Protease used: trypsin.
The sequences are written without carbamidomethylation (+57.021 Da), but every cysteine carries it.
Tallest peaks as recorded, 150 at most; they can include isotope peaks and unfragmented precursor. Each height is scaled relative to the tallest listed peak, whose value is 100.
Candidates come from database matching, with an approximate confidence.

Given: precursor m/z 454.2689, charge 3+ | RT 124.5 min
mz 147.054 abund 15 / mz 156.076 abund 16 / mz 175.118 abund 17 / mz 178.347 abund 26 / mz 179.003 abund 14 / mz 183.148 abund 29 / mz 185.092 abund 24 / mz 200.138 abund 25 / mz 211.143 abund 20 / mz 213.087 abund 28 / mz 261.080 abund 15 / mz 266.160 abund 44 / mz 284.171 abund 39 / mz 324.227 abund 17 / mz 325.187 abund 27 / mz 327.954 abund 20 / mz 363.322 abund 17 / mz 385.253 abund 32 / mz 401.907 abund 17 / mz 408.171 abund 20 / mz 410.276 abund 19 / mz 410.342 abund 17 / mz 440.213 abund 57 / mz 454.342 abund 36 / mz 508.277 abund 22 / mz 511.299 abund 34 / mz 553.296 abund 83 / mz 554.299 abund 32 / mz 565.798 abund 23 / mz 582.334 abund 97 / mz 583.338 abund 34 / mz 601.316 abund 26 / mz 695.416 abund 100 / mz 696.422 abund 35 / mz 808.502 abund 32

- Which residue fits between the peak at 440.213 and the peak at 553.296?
  A gap of 113.083 fits leucine or isoleucine (L/I), residue mass 113.084.

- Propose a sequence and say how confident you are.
  DPLNIIIANIHK
Confidence in the match: very strong

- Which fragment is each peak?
  int(PL-CO) 183.148
a2 185.092
int(PL) 211.143
b2 213.087
y2-H2O 266.160
y2 284.171
int(PLN) 325.187
b4 440.213
y4 511.299
b5 553.296
b5 M+1 554.299
y5 582.334
y5 M+1 583.338
y6 695.416
y6 M+1 696.422
y7 808.502